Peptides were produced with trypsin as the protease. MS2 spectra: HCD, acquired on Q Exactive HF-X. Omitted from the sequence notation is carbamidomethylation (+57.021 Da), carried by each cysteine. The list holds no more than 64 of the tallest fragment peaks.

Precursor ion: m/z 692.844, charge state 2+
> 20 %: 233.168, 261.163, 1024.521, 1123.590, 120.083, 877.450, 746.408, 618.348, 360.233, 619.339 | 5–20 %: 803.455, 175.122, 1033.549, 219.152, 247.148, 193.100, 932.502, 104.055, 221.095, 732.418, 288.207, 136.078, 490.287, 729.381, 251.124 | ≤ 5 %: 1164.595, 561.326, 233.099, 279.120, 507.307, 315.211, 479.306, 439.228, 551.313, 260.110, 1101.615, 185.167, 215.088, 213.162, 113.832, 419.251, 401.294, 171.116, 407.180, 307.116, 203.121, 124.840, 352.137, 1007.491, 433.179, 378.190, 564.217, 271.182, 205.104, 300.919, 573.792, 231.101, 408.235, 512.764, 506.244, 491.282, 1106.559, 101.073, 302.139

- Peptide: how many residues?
  A total of 12 residues.

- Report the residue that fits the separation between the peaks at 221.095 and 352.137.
  Spacing 131.042 -> methionine (M), residue mass 131.040.

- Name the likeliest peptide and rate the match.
  GYMTEAIEAMIR [99%]

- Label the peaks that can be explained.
  104.055 (M immonium); 136.078 (Y immonium); 175.122 (y1); 193.100 (a2); 221.095 (b2); 271.182 (y2-NH3); 288.207 (y2); 352.137 (b3); 419.251 (y3); 490.287 (y4); 564.217 (b5-H2O); 573.792 (y10-H2O++); 732.418 (y6); 803.455 (y7); 932.502 (y8); 1033.549 (y9); 1164.595 (y10)
Probable co-eluting peptide: FIVFMQGCLLR (2+, m/z 692.38): 261.163 (b2); 360.233 (b3); 401.294 (y3); 507.307 (b4); 561.326 (y4); 618.348 (y5); 746.408 (y6); 877.450 (y7); 1024.521 (y8); 1123.590 (y9)